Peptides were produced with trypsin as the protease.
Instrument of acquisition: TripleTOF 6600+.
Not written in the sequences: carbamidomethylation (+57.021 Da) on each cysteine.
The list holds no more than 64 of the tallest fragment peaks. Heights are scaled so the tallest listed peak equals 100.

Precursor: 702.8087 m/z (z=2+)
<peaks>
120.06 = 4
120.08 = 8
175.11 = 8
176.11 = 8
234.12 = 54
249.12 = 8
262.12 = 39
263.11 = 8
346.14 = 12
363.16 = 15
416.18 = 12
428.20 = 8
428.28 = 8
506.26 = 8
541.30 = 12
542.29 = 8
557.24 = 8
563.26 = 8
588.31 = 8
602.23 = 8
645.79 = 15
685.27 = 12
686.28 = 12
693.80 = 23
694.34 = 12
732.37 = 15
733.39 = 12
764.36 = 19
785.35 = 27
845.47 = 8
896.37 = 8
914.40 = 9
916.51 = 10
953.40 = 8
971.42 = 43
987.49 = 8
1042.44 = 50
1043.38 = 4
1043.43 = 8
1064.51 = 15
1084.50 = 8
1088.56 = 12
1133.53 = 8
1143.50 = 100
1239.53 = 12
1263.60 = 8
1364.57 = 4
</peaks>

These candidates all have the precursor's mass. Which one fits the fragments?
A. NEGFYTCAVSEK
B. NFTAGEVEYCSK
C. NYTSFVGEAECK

B
b and y ions matched in the spectrum: 2 for A, 9 for B and 1 for C.

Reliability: secure
Peak annotations: y10 (1143.50); a2 (234.12); y9 (1042.44); y8 (971.42); b2 (262.12); y6 (785.35); precursor-H2O(2+) (693.80); y11(2+) (645.79); b3-NH3 (346.14); y5 (686.28); y7 (914.40); immonium F (120.08); y4 (557.24); y7-H2O (896.37); y8-H2O (953.40)